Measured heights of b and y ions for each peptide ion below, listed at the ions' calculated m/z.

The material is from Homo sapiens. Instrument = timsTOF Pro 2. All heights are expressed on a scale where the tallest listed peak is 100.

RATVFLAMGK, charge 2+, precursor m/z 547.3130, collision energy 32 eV
(335.175, 35) (y3)
(406.212, 44) (y4)
(428.262, 15) (b4)
(575.330, 17) (b5)
(688.414, 69) (b6)
(759.451, 100) (b7)

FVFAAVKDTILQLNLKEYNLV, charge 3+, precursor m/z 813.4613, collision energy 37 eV
(394.213, 82) (b3)
(465.250, 49) (b4)
(490.266, 22) (b9²⁺)
(536.287, 22) (b5)
(603.350, 100) (b11²⁺)
(635.355, 43) (b6)
(765.414, 98) (y6)
(878.477, 49) (b8)
(878.498, 51) (y7)
(966.054, 20) (b17²⁺)
(979.525, 20) (b9)
(992.541, 47) (y8)
(1047.585, 61) (b18²⁺)
(1092.609, 86) (b10)
(1096.620, 82) (y19²⁺)
(1104.607, 49) (b19²⁺)
(1105.625, 71) (y9)
(1205.693, 20) (b11)
(1333.751, 41) (b12)

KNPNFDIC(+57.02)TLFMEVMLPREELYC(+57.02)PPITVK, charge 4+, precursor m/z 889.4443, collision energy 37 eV
(347.229, 46) (y3)
(407.728, 53) (y7²⁺)
(415.214, 13) (b7²⁺)
(454.241, 36) (b4)
(495.229, 52) (b8²⁺)
(545.753, 100) (b9²⁺)
(557.366, 38) (y5)
(601.309, 49) (b5)
(654.419, 52) (y6)
(674.844, 21) (y11²⁺)
(675.829, 12) (b11²⁺)
(716.336, 28) (b6)
(741.349, 35) (b12²⁺)
(801.421, 51) (y13²⁺)
(814.449, 29) (y7)
(829.420, 27) (b7)
(855.405, 23) (b14²⁺)
(857.963, 23) (y14²⁺)
(923.484, 75) (y15²⁺)
(973.018, 55) (y16²⁺)
(977.512, 42) (y8)
(989.451, 11) (b8)
(1037.539, 28) (y17²⁺)
(1090.499, 34) (b9)
(1103.059, 48) (y18²⁺)
(1104.044, 58) (b18²⁺)
(1176.594, 66) (y19²⁺)
(1203.583, 33) (b10)
(1219.639, 49) (y10)
(1233.136, 10) (y20²⁺)
(1283.660, 38) (y21²⁺)
(1289.629, 22) (b21²⁺)
(1348.682, 10) (y11)
(1481.692, 11) (b12)
(1601.836, 21) (y13)

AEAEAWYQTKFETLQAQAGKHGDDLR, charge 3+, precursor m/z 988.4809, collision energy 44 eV
(288.203, 46) (y2)
(401.167, 53) (b4)
(449.230, 100) (y8²⁺)
(472.204, 25) (b5)
(584.297, 90) (y11²⁺)
(658.283, 60) (b6)
(897.454, 26) (y8)
(1153.580, 32) (y20²⁺)
(1246.620, 52) (y21²⁺)
(1338.620, 54) (b24²⁺)

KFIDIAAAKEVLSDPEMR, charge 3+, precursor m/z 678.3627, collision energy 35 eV
(435.202, 16) (y3)
(504.282, 61) (b4)
(532.255, 38) (y4)
(593.845, 18) (b11²⁺)
(688.403, 97) (b6)
(734.314, 74) (y6)
(759.440, 100) (b7)
(830.477, 33) (b8)
(847.398, 56) (y7)
(946.466, 77) (y8)
(1075.509, 46) (y9)
(1203.604, 69) (y10)